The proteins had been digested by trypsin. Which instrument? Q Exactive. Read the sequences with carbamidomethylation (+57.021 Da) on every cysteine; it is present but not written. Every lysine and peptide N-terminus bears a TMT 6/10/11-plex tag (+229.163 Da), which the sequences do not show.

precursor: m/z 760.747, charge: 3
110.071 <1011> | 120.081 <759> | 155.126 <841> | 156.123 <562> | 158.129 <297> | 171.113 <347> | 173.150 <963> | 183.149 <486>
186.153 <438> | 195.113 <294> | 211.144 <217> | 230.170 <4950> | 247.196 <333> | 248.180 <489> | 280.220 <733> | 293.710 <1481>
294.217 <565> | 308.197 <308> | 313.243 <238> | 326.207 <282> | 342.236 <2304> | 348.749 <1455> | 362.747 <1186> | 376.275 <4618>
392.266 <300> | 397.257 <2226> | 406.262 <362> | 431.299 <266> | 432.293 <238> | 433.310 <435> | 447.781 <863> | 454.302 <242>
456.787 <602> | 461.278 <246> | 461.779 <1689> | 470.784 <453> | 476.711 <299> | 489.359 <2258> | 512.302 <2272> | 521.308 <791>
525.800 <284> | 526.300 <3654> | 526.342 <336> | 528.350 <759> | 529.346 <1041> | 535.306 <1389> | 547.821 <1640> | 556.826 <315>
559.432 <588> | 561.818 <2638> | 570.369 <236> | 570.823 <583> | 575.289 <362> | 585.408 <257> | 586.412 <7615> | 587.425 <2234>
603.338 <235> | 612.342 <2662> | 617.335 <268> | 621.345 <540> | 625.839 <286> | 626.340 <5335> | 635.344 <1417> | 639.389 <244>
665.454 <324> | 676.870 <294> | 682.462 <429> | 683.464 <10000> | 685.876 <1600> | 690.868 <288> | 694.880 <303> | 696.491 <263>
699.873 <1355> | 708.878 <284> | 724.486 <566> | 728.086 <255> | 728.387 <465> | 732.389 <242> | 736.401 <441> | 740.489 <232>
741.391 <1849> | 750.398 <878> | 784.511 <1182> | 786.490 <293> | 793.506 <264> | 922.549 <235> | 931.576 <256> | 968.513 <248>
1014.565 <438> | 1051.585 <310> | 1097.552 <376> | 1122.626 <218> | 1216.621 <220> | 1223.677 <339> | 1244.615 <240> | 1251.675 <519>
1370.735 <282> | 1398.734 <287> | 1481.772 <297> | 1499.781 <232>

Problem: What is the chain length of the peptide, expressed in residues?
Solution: 13 residues in total.

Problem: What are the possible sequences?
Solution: KHS[Phospho]EEAEFTPPLK
ID confidence: 99%

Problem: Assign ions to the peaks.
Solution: 110.071 is imm H; 120.081 is imm F; 183.149 is internal-PL-CO; 195.113 is internal-PP; 211.144 is internal-PL; 230.170 is tag ion; 293.710 is y3²⁺; 294.217 is b1²⁺; 308.197 is internal-PPL; 342.236 is y4²⁺; 362.747 is b2²⁺; 376.275 is y1; 397.257 is b3-H3PO4²⁺; 461.779 is b4-H3PO4²⁺; 489.359 is y2; 526.300 is b5-H3PO4²⁺; 559.432 is a1; 561.818 is b6-H3PO4²⁺; 575.289 is b5²⁺; 586.412 is y3; 587.425 is b1; 626.340 is b7-H3PO4²⁺; 665.454 is y4-H2O; 683.464 is y4; 696.491 is a2; 699.873 is b8-H3PO4²⁺; 724.486 is b2; 728.086 is parent-H3PO4³⁺; 750.398 is b9-H3PO4²⁺; 784.511 is y5; 793.506 is b3-H3PO4; 922.549 is b4-H3PO4; 931.576 is y6; 1051.585 is b5-H3PO4; 1122.626 is b6-H3PO4; 1251.675 is b7-H3PO4; 1398.734 is b8-H3PO4; 1499.781 is b9-H3PO4

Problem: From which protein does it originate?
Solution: DNA-directed RNA polymerase I subunit RPA43 (POLR1F, Q3B726), residues 314 to 326.

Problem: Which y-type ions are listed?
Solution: y1, y2, y3, y4, y5 and y6.

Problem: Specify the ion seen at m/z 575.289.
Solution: The ion b5²⁺ accounts for m/z 575.289: the first 5 residues (KHSEE), charge 2+.

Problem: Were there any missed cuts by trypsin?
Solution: Count: 1. Location: after K1.